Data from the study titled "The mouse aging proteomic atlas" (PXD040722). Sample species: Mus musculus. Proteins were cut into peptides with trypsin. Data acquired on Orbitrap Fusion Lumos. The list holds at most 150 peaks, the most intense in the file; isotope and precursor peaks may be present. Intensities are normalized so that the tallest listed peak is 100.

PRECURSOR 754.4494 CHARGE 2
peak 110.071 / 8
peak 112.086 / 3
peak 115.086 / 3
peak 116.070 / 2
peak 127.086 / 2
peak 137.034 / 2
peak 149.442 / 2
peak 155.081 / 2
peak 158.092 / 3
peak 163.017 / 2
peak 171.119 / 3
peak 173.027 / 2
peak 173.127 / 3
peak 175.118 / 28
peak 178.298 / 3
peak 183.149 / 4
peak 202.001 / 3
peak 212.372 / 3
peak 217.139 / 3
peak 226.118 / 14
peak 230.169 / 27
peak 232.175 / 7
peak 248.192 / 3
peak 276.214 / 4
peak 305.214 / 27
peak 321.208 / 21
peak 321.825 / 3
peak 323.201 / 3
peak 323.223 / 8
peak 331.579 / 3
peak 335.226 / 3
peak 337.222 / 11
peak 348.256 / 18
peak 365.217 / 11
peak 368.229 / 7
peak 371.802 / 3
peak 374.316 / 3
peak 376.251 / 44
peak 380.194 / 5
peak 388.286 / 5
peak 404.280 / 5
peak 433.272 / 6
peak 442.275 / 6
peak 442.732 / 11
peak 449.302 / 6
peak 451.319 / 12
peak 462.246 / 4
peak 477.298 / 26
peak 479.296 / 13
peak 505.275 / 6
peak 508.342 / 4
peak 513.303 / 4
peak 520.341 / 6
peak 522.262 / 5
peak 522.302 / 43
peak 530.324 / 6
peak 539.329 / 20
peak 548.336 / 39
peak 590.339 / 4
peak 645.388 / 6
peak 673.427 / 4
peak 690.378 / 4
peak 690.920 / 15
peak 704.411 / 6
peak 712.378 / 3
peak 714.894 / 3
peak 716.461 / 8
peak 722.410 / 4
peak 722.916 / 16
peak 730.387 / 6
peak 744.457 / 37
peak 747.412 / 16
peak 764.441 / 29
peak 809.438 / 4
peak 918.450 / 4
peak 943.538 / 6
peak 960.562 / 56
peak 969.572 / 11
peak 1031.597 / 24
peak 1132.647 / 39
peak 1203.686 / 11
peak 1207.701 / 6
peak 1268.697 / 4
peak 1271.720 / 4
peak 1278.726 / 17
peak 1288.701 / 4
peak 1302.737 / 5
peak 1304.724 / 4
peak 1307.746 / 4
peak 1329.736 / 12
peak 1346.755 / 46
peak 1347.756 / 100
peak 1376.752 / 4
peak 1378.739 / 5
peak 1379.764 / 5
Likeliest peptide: (tmtpro)-ATAPVPQPGPIR
How sure: 99%
Molecular formula: C62[13C]7H115N17[15N]2O18 | Intensity explained: 51% | Bonds covered: 8 of 11 | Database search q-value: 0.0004 | From protein: RNA exonuclease 4 (Rexo4, Q6PAQ4) | Position in protein: 28-39 | Protein's organism: Mus musculus | Precursor neutral mass: 1506.884 Da | Stretches of unproven order: P6-Q7, G9-I11
Peak labels:
m/z 112.086: R-NH3 immonium
m/z 127.086: PG-CO internal
m/z 155.081: PG internal
m/z 158.092: y1-NH3
m/z 175.118: y1
m/z 226.118: PQ internal
m/z 305.214: whole tag
m/z 348.256: a1
m/z 365.217: APVP internal
m/z 368.229: y3-NH3
m/z 376.251: b1
m/z 380.194: PQPG internal
m/z 442.275: y4
m/z 449.302: a2
m/z 477.298: b2
m/z 520.341: a3
m/z 522.302: y5-NH3
m/z 530.324: b3-H2O
m/z 539.329: y5
m/z 548.336: b3
m/z 645.388: b4
m/z 716.461: a5
m/z 744.457: b5
m/z 747.412: y7-NH3
m/z 764.441: y7
m/z 943.538: y9-NH3
m/z 960.562: y9
m/z 969.572: b7
m/z 1031.597: y10
m/z 1132.647: y11